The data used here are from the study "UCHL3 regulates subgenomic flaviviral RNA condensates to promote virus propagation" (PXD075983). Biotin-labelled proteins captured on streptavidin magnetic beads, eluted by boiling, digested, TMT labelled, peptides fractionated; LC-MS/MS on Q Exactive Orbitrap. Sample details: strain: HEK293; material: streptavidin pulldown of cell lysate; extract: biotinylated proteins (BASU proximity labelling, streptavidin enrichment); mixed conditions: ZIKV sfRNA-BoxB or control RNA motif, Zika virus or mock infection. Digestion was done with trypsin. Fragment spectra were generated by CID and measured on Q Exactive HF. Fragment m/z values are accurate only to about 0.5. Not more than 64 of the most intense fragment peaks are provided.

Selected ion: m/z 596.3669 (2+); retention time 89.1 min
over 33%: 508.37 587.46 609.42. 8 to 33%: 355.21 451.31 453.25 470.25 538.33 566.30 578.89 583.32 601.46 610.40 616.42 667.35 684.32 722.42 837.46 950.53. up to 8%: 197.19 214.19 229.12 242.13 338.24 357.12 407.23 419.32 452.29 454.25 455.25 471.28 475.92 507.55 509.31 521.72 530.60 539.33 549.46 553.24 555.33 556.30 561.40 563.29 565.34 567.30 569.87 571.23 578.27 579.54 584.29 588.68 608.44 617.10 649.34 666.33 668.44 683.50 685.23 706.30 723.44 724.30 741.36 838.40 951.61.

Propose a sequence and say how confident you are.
{"QLIDITGK[+304.2071]": "very high"}

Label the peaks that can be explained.
609.42 y3; 587.46 precursor-H2O(2+); 508.37 y2; 583.32 b5; 837.46 y5; 566.30 b5-NH3; 667.35 b6-NH3; 453.25 b4-NH3; 684.32 b6; 451.31 y1; 470.25 b4; 950.53 y6; 722.42 y4; 355.21 b3; 610.40 y3 13C; 509.31 y2 13C; 666.33 b6-H2O; 242.13 b2; 565.34 b5-H2O; 555.33 a5; 838.40 y5 13C; 741.36 b7; 584.29 b5 13C; 475.92 y6(2+); 668.44 b6-NH3 13C; 338.24 b3-NH3; 567.30 b5-NH3 13C; 951.61 y6 13C; 471.28 b4 13C; 214.19 a2; 685.23 b6 13C; 454.25 b4-NH3 13C